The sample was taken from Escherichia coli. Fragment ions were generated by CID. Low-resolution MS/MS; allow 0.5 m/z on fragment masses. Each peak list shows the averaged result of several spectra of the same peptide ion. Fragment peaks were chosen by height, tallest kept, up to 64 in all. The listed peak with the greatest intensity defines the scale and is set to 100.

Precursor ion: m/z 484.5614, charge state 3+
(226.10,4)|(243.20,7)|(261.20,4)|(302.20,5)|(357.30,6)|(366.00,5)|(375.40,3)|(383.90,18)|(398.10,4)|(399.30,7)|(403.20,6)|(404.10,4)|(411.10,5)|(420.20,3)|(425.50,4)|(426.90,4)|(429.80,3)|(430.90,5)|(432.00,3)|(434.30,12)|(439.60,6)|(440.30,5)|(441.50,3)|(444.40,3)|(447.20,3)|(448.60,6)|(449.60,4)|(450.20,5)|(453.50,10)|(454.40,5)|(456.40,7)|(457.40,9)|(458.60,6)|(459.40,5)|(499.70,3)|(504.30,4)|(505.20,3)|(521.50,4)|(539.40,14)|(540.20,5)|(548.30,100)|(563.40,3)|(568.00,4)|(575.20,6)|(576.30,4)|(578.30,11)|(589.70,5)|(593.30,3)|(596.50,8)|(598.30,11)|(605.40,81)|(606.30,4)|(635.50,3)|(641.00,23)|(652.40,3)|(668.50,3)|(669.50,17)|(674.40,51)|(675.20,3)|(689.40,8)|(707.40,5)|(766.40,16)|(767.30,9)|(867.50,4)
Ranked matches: {"NGANPMTPEEVHR": "99%"}
PTMs: none | Monoisotopic mass: 1450.6623 Da | Intensity explained: 52% | Protein: Cell shape-determining protein MreC (mreC, P16926) | Residues: 275-287 | Species: Escherichia coli | Residues the ladder does not order: N1-G2, P5-M6, P8-R13
Fragment assignments: y9(2+) = 548.30, y10(2+) = 605.40, y11(2+) = 641.00, y6(2+) = 383.90, y5 or y12(2+) = 669.50, y6 = 766.40, y9-H2O(2+) = 539.40, y7(2+) = 434.30, y6 isotope = 767.30, y10-H2O(2+) = 596.50, b3 = 243.20, b4 = 357.30, y7 = 867.50